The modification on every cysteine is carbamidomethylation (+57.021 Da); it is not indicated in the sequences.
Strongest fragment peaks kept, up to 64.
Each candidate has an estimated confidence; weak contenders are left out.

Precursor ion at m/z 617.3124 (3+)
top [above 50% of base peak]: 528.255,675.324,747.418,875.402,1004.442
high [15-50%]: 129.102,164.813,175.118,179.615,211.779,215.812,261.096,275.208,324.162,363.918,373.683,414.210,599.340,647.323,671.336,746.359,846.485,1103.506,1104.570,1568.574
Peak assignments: 129.10 y1-H2O; 275.21 y2; 373.68 b6++; 414.21 b3; 528.26 b4; 647.32 a5; 675.32 b5; 746.36 b6; 747.42 y6; 846.49 y7; 875.40 b7; 1004.44 b8; 1103.51 b9; 1104.57 y9
ID: RQENFAEEVMNQVKK, 99%
Modifications: none; Molecular formula: C78H128N24O26S; Theoretical neutral mass: 1848.9152 Da; Mass error: +0.1 ppm; Backbone bonds with an ion: 8 of 14; From protein: Elongation factor Ts (tsf, P80700); Location: 279-293; Taxon: Bacillus subtilis

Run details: Organisms in this study: Escherichia coli and Bacillus subtilis subsp. subtilis 6051-HGW. The sample: strain: ATCC 6051; material: cells; medium: Bacillus minimal medium with glucose; treatment: glucose-2-13C labeling; dose: 0% 13C2 glucose (natural abundance). Enzyme: trypsin. Fragmentation by HCD; spectra measured on Q Exactive Plus.